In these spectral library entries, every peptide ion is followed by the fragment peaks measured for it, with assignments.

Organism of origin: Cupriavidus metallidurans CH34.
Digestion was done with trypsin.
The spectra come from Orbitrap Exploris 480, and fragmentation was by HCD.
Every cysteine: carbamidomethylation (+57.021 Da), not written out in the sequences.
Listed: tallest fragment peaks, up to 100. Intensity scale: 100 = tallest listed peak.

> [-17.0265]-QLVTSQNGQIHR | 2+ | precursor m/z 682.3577
147.113 [39]
152.057 [39]
169.061 [18]
171.076 [15]
173.128 [19] int VT-CO
175.118 [84] y1
201.124 [68] int VT
226.084 [21]
296.198 [33] a3
296.437 [12]
311.172 [28]
312.178 [65] y2
324.192 [45] b3
330.057 [19]
339.165 [20]
343.162 [25]
407.227 [19] b4-H2O
425.241 [57] b4
440.254 [16]
458.602 [13]
468.209 [19]
471.278 [13]
521.259 [17]
600.331 [18]
610.342 [62] y5
652.332 [27]
655.328 [16]
705.016 [16]
724.386 [100] y6
739.366 [20]
757.316 [14]
769.428 [15]
790.932 [13]
835.417 [24] y7-NH3
852.447 [55] y7
853.432 [16]
922.461 [19]
939.475 [69] y8
949.506 [37]
1022.483 [14]
1040.529 [58] y9
Confidence in the match: very strong

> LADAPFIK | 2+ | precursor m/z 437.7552
106.550 [6]
110.071 [29]
113.375 [6]
120.081 [30] immonium F
129.102 [34] y1-H2O
130.086 [12] y1-NH3
136.076 [8]
143.119 [9]
147.113 [28] y1
157.133 [100] a2
159.092 [9]
169.096 [6] int AP
171.149 [60]
175.119 [25]
185.128 [32] b2
199.144 [20]
217.134 [18] int PF-CO
245.128 [43] int PF
260.197 [24] y2
284.124 [23] int DAP
300.153 [9] b3
303.213 [72]
330.216 [9]
358.214 [18] int PFI
403.200 [10]
418.241 [27]
431.195 [12] int DAPF
502.226 [12]
504.318 [74] y4
575.352 [40] y5
604.315 [12]
675.357 [34]
690.379 [47] y6
761.419 [49] y7
Confidence in the match: very strong

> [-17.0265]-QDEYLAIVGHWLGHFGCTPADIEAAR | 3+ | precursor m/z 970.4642
201.123 [12]
204.718 [8]
226.117 [10]
227.066 [11] b2
230.000 [7]
242.149 [27]
249.159 [10]
254.151 [13]
268.166 [10]
293.112 [13] int EY
294.154 [10] int VGH
313.188 [8]
317.193 [22] y3
335.862 [9]
356.107 [56] b3
359.965 [9]
381.167 [20] int GHW
433.226 [8]
438.931 [9]
470.265 [9]
491.178 [43] a4
494.250 [15] int GHWL
519.171 [100] b4
559.320 [56] y5
599.297 [7]
604.258 [13] a5
620.279 [11]
632.254 [70] b5
650.341 [9]
656.398 [13]
664.360 [11]
674.353 [10] y6
703.294 [48] b6
741.407 [8]
742.351 [9] y14-H2O++
745.368 [9]
749.443 [8]
772.400 [11]
777.448 [11]
787.402 [10]
788.386 [10] a7
816.389 [9] b7
831.418 [10]
834.453 [10]
842.434 [69] y8
900.467 [10]
900.929 [28] y16++
913.454 [11]
943.487 [20] y9
948.465 [11]
953.482 [9]
972.499 [15]
997.972 [41] y18++
1041.546 [16]
1047.509 [49] y19++
1103.532 [17] y10
1104.529 [38]
1109.545 [14] b10
1118.554 [12]
1139.576 [51] y21++
1140.061 [51]
1140.542 [42]
1160.522 [64] y11
1161.541 [42]
1196.113 [12] y22++
1196.591 [18]
1237.567 [10]
1238.556 [13]
1307.621 [48] y12
1444.660 [22] y13
1466.702 [13]
1501.675 [37] y14
1614.766 [22] y15
1800.880 [14] y16
1801.850 [15]
Confidence in the match: very strong